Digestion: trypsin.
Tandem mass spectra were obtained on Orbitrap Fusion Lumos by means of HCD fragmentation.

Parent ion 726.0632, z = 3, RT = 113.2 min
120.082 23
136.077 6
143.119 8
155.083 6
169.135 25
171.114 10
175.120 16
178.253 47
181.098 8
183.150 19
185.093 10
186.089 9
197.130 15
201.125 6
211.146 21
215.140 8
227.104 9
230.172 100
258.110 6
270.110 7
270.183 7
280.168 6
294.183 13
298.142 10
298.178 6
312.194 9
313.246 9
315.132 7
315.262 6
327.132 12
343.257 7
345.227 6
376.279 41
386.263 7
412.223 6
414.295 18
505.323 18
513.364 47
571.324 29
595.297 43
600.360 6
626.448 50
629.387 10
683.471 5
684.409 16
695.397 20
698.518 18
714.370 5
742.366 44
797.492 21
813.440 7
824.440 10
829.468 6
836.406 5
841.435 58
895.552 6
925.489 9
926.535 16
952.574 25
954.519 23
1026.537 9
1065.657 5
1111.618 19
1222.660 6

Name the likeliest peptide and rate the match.
(+229.16)-YSDFVLPVTTEW(+3.99)EK(+229.16)
ID confidence: 0.90

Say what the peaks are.
376.279 (y(1)) | 505.323 (y(2)) | 695.397 (y(3)) | 824.440 (y(4)) | 925.489 (y(5)) | 1026.537 (y(6)) | 1222.660 (y(8)) | 595.297 (b(3)) | 742.366 (b(4)) | 841.435 (b(5)) | 954.519 (b(6)) | 714.370 (a(4)) | 813.440 (a(5)) | 280.168 (internal PVT-H2O) | 298.178 (internal PVT) | 120.082 (imm F) | 136.077 (imm Y) | 230.172 (tag ion)